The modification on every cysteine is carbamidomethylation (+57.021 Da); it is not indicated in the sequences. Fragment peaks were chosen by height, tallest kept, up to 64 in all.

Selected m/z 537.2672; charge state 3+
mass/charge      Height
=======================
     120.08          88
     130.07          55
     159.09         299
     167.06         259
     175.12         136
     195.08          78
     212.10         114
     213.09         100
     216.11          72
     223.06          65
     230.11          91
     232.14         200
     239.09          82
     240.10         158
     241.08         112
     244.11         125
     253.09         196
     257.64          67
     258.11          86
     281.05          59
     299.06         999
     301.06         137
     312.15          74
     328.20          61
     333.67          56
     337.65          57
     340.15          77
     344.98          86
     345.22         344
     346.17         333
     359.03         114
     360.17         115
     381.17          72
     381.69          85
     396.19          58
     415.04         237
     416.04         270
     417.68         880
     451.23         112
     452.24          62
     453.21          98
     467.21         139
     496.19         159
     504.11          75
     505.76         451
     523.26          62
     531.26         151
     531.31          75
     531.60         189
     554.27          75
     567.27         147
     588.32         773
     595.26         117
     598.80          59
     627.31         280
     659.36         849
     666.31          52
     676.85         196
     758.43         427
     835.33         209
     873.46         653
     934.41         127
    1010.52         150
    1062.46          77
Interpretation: QEVGWHDVAGWLGR
Probability correct: 99%
PTMs: none
Theoretical neutral mass: 1608.7797 Da
Precursor error: +0.0 ppm
Intensity explained: 66%
Cleavages seen: 12 of 13
Species: Homo sapiens
Neutral mass: 1608.780 Da
Stretches of unproven order: Q1-E2
Assigned peaks: 417.68 b(7)-H2O++; 659.36 y(6); 588.32 y(5); 873.46 y(8); 505.76 y(9)++; 758.43 y(7); 345.22 y(3); 159.09 imm(W); 627.31 y(11)++; 835.33 b(7)-NH3; 232.14 y(2); 676.85 y(12)++; 253.09 HD internal; 531.60 p-NH3+++; 496.19 GWHD internal; 240.10 b(2)-H2O; 531.26 p-H2O+++; 1010.52 y(9); 467.21 b(8)-H2O++; 175.12 y(1); 934.41 b(8)-NH3; 244.11 GW internal; 360.17 b(6)-H2O++; 241.08 b(2)-NH3; 230.11 a(2); 258.11 b(2); 340.15 b(3)-NH3; 1062.46 b(10)-NH3; 531.31 y(4); 381.17 GWH internal; 216.11 GW-CO internal; 257.64 y(4)-NH3++; 328.20 y(3)-NH3; 598.80 y(10)++; 396.19 b(4)-H2O

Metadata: The origin of the sample is Homo sapiens. Experimental condition: run type: fraction series; strain: Hep3B; material: cells; health: hepatocellular carcinoma; method: Q Exactive, data-dependent LC-MS/MS; fraction: fraction 13. Fragmentation was carried out by HCD.